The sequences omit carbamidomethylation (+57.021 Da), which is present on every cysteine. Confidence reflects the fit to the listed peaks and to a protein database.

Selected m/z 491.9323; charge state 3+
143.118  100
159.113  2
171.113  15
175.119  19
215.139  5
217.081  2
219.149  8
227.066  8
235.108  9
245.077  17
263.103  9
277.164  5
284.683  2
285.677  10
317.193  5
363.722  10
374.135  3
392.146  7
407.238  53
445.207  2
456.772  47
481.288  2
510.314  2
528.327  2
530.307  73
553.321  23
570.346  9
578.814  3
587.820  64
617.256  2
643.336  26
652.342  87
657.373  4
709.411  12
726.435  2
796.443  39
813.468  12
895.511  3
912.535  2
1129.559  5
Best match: GIEDFVSGVPRAAR
Confidence: 99%
Lower-ranked matches: none found
Molecular formula: C64H104N20O20
Calculated mass: 1472.7736 Da
Precursor mass error: +1.0 ppm
Bond coverage: 9 of 13
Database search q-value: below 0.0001
Observed mass: 1472.775 Da
Assigned peaks:
m/z 143.12: a2
m/z 171.11: b2
m/z 175.12: y1
m/z 217.08: internal ED-28
m/z 227.07: internal ED-18
m/z 235.11: internal DF-28
m/z 245.08: internal ED
m/z 263.10: internal DF
m/z 277.16: y5-17^2+
m/z 285.68: y5^2+
m/z 317.19: y3
m/z 363.72: y7^2+
m/z 374.14: internal EDF-18
m/z 392.15: internal EDF
m/z 407.24: y8^2+
m/z 456.77: y9^2+
m/z 530.31: y10^2+
m/z 553.32: y5-17
m/z 570.35: y5
m/z 578.81: y11-18^2+
m/z 587.82: y11^2+
m/z 643.34: y12-18^2+
m/z 652.34: y12^2+
m/z 709.41: y7-17
m/z 726.44: y7
m/z 796.44: y8-17
m/z 813.47: y8
m/z 895.51: y9-17
m/z 912.54: y9

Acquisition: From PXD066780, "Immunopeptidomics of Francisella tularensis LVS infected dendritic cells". Data were acquired on peptides that had not been treated with a protease. Acquisition was done on Q Exactive.